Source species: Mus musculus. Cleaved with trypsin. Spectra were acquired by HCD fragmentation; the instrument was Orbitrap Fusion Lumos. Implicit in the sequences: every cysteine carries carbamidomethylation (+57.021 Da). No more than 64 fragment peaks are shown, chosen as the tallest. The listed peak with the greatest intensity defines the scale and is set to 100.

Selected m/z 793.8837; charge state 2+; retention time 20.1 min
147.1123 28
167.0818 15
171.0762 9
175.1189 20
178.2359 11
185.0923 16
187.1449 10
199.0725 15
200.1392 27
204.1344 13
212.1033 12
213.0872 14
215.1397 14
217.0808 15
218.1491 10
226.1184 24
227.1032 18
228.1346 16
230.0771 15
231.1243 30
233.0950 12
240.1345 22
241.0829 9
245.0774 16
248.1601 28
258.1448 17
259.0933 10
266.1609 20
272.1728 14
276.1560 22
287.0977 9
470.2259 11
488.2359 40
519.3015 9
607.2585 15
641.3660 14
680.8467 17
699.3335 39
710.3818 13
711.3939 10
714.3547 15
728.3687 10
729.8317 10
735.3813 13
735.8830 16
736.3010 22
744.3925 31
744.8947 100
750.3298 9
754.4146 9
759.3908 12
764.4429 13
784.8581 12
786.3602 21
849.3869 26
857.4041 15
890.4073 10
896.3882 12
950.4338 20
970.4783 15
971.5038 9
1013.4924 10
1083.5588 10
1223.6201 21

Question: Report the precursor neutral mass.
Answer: 1585.753 Da, i.e. (m/z − 1.00728) × 2.

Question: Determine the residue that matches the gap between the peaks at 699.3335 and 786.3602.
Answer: Gap: 87.0267 | Match: serine (S) | Residue mass: 87.0320

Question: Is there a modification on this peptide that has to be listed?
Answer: Yes; phosphorylation on S3.

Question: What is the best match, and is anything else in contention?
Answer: KHS(ph)AILASPNPDEK
P(correct): 0.99

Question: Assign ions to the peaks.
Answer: 147.1123 is y1, 276.1560 is y2, 488.2359 is y4, 699.3335 is y6, 786.3602 is y7, 857.4041 is y8, 970.4783 is y9, 1083.5588 is y10, 729.8317 is y13++, 266.1609 is b2, 258.1448 is y2-H2O, 470.2259 is y4-H2O, 1223.6201 is y12-H3PO4, 680.8467 is y13-H3PO4++, 519.3015 is b5-H3PO4, 744.8947 is parent-H3PO4++

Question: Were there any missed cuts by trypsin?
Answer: Missed cleavage count: 1; located after K1.

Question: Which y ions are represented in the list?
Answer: y1, y2, y4, y6, y7, y8, y9, y10 and y13.

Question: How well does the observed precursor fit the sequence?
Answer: We calculate m/z 793.8823, so the error is +1.7 ppm.